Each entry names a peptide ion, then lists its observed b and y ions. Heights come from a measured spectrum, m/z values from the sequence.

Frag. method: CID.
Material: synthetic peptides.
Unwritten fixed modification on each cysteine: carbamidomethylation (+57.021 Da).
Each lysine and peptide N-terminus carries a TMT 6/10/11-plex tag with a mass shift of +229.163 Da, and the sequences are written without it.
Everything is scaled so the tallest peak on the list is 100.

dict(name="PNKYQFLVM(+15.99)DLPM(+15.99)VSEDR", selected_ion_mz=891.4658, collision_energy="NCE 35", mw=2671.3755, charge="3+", MZ=np.array([376.666, 506.221, 545.326, 605.289, 618.861, 675.403, 724.937, 798.524, 849.377, 855.968, 912.510, 961.587, 962.461, 1077.488, 1084.088, 1192.126, 1224.524, 1249.639]), int=np.array([5, 3, 11, 5, 8, 27, 35, 11, 59, 100, 8, 3, 14, 5, 3, 3, 8, 3]), label=["y6²⁺", "y4", "b5²⁺", "y5", "b6²⁺", "b7²⁺", "b8²⁺", "b3", "y7", "b10²⁺", "b11²⁺", "b4", "y8", "y9", "b14²⁺", "b16²⁺", "y10", "b17²⁺"])

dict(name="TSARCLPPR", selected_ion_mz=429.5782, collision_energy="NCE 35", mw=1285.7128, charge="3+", MZ=np.array([175.119, 185.116, 241.658, 272.172, 321.673, 323.198, 331.218, 369.224, 399.724, 403.213, 418.250, 435.242, 459.755, 478.758, 482.309, 489.287, 508.281, 556.808, 642.339, 645.388]), int=np.array([52, 5, 3, 19, 5, 38, 14, 55, 46, 57, 100, 4, 39, 13, 26, 33, 34, 39, 20, 3]), label=["y1", "y3²⁺", "y4²⁺", "y2", "y5²⁺", "b4²⁺", "b1", "y3", "y6²⁺", "b5²⁺", "b2", "y7²⁺", "b6²⁺", "y8²⁺", "y4", "b3", "b7²⁺", "b8²⁺", "y5", "b4"])

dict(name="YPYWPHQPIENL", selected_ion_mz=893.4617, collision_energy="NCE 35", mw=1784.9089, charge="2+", MZ=np.array([375.187, 393.234, 490.286, 537.274, 567.291, 585.324, 601.303, 649.830, 653.350, 697.349, 706.372, 713.383, 770.893, 827.914, 839.429, 850.442, 936.482, 947.495, 1073.541, 1133.574, 1201.599, 1393.690, 1411.736]), int=np.array([2, 17, 1, 7, 5, 49, 43, 4, 15, 3, 32, 9, 44, 65, 67, 8, 3, 32, 33, 4, 100, 17, 2]), label=["y3", "b1", "b2", "b6²⁺", "y9²⁺", "y5", "b7²⁺", "b8²⁺", "b3", "y11²⁺", "b9²⁺", "y6", "b10²⁺", "b11²⁺", "b4", "y7", "b5", "y8", "b6", "y9", "b7", "y11", "b9"])

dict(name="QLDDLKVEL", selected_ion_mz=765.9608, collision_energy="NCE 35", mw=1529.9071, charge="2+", MZ=np.array([358.229, 471.313, 586.340, 587.350, 635.892, 700.414, 701.367, 717.471, 814.451, 830.555, 945.582, 1060.609, 1171.709, 1173.693]), int=np.array([16, 10, 100, 4, 41, 87, 81, 12, 11, 69, 48, 16, 1, 21]), label=["b1", "b2", "b3", "y8²⁺", "b7²⁺", "b8²⁺", "b4", "y4", "b5", "y5", "y6", "y7", "b6", "y8"])

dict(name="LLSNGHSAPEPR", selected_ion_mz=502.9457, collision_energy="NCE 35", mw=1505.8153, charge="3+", MZ=np.array([175.119, 272.172, 343.254, 397.201, 401.214, 426.250, 456.338, 469.766, 482.733, 498.267, 526.249, 543.370, 553.811, 569.304, 618.333, 656.336, 657.413, 666.859, 714.435, 850.417, 851.494, 938.526, 1009.563]), int=np.array([8, 65, 2, 2, 1, 19, 5, 27, 10, 4, 1, 1, 3, 11, 100, 23, 9, 2, 11, 2, 2, 1, 2]), label=["y1", "y2", "b1", "y7²⁺", "y3", "b6²⁺", "b2", "b7²⁺", "y9²⁺", "y4", "y10²⁺", "b3", "b9²⁺", "y5", "b10²⁺", "y6", "b4", "b11²⁺", "b5", "y8", "b6", "b7", "b8"])

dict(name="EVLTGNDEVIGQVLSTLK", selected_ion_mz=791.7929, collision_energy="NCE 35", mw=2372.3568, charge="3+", MZ=np.array([359.213, 376.276, 458.281, 489.360, 571.365, 590.407, 594.382, 672.413, 677.440, 729.434, 843.477, 889.592, 958.504, 1074.672, 1087.547, 1186.615, 1187.756, 1299.699, 1356.721, 1484.779]), int=np.array([3, 100, 5, 78, 14, 35, 11, 8, 41, 3, 5, 5, 3, 3, 14, 35, 16, 19, 3, 3]), label=["b1", "y1", "b2", "y2", "b3", "y3", "y9²⁺", "b4", "y4", "b5", "b6", "y6", "b7", "y8", "b8", "b9", "y9", "b10", "b11", "b12"])

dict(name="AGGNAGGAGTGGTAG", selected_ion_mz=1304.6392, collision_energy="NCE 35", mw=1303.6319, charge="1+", MZ=np.array([415.250, 520.236, 529.293, 591.273, 600.330, 648.295, 657.352, 705.316, 714.373, 776.353, 785.410, 842.432, 890.396, 943.479, 947.418, 1000.501, 1004.439, 1057.522, 1158.570, 1229.607]), int=np.array([5, 3, 51, 1, 50, 1, 50, 5, 68, 3, 80, 45, 2, 64, 2, 41, 11, 50, 96, 100]), label=["b3", "y7", "b4", "y8", "b5", "y9", "b6", "y10", "b7", "y11", "b8", "b9", "y12", "b10", "y13", "b11", "y14", "b12", "b13", "b14"])